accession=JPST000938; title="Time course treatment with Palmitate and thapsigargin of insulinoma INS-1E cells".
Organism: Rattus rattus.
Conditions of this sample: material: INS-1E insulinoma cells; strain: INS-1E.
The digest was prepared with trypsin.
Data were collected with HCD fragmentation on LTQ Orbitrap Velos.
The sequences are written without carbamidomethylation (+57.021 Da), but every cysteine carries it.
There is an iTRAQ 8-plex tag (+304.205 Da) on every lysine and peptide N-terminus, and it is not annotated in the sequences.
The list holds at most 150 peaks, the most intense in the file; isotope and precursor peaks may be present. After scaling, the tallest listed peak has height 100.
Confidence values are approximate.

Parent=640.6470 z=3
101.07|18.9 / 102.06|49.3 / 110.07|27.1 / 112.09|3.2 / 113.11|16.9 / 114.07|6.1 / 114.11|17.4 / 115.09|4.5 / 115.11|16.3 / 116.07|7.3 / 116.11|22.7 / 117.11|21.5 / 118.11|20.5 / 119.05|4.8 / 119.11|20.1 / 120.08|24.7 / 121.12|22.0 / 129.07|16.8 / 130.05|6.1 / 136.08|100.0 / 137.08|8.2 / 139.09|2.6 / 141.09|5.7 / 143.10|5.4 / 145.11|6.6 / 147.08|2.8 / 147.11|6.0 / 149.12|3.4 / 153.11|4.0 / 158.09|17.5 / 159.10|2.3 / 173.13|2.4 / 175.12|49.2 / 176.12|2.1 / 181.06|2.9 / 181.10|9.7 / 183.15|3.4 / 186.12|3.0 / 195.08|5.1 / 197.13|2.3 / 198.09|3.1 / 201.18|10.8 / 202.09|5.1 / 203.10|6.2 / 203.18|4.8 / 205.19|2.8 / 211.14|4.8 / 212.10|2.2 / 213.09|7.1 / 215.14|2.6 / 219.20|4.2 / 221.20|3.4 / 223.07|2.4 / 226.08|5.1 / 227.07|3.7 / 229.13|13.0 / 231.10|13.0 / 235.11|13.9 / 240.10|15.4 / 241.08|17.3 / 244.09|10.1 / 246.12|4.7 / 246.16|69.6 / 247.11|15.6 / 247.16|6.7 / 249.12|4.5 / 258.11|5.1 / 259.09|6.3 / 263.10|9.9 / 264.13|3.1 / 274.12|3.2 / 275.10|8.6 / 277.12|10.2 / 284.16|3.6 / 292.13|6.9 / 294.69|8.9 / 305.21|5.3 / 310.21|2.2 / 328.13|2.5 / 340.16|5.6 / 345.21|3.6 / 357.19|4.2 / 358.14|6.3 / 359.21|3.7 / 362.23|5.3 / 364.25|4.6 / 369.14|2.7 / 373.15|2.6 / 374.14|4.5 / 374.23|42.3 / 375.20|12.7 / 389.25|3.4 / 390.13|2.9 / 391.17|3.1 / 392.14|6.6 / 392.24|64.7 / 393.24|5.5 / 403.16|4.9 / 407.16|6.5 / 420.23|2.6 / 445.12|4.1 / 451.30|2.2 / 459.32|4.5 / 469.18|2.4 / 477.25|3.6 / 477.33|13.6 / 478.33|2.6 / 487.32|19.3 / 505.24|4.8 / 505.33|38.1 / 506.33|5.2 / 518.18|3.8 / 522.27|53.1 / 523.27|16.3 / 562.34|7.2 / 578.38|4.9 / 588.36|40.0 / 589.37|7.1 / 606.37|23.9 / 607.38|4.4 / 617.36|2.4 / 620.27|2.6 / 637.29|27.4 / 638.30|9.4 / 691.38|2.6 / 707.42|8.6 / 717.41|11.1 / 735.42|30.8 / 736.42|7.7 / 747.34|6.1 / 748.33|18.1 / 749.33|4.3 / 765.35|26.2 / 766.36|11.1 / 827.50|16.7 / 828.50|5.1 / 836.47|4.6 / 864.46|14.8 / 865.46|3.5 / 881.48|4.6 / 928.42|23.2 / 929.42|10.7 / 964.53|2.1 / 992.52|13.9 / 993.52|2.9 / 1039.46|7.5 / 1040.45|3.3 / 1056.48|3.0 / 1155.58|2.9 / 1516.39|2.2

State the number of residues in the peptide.
Its length is 13 residues.

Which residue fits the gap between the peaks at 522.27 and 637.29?
The observed gap, 115.02, agrees with the residue mass of aspartate (D), 115.03.

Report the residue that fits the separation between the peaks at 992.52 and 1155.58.
The peaks are 163.06 apart, matching tyrosine (Y) with residue mass 163.06.

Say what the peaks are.
175.12	y(1) +R
246.16	y(2) +A
375.20	y(3) +E
522.27	y(4) +F
637.29	y(5) +D
765.35	y(6) +Q
928.42	y(7) +Y
1056.48	y(8) +Q
392.24	b(1) +S
505.33	b(2) +L
606.37	b(3) +T
735.42	b(4) +E
864.46	b(5) +E
992.52	b(6) +Q
1155.58	b(7) +Y
158.09	y(1)-17
229.13	y(2)-17
357.19	y(3)-18
505.24	y(4)-17
620.27	y(5)-17
747.34	y(6)-18
748.33	y(6)-17
1039.46	y(8)-17
487.32	b(2)-18
588.36	b(3)-18
717.41	b(4)-18
364.25	a(1)
477.33	a(2)
578.38	a(3)
707.42	a(4)
836.47	a(5)
964.53	a(6)
197.13	int LT-18
203.10	int TE-28
213.09	int TE-18
215.14	int LT
231.10	int TE
235.11	int DF-28
240.10	int EQ-18
241.08	int EE-18
244.09	int QD
249.12	int FE-28
258.11	int EQ
259.09	int EE
263.10	int DF
264.13	int QY-28
277.12	int FE
292.13	int QY
374.14	int DFE-18
391.17	int QDF
392.14	int DFE
407.16	int YQD
101.07	immonium Q
102.06	immonium E
112.09	immonium R-17
136.08	immonium Y
305.21	cleaved tag
113.11	reporter
114.11	reporter
115.11	reporter
116.11	reporter
117.11	reporter
118.11	reporter
119.11	reporter
121.12	reporter
137.08	immonium Y M+1
176.12	y(1) M+1
247.16	y(2) M+1
393.24	b(1) M+1
478.33	a(2) M+1
506.33	b(2) M+1
523.27	y(4) M+1
589.37	b(3)-18 M+1
607.38	b(3) M+1
638.30	y(5) M+1
736.42	b(4) M+1
749.33	y(6)-17 M+1
766.36	y(6) M+1
865.46	b(5) M+1
929.42	y(7) M+1
993.52	b(6) M+1
1040.45	y(8)-17 M+1

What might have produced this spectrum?
1. SLTEEQYQDFEAR [secure, 99%]

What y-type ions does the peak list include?
y1, y2, y3, y4, y5, y6, y7 and y8.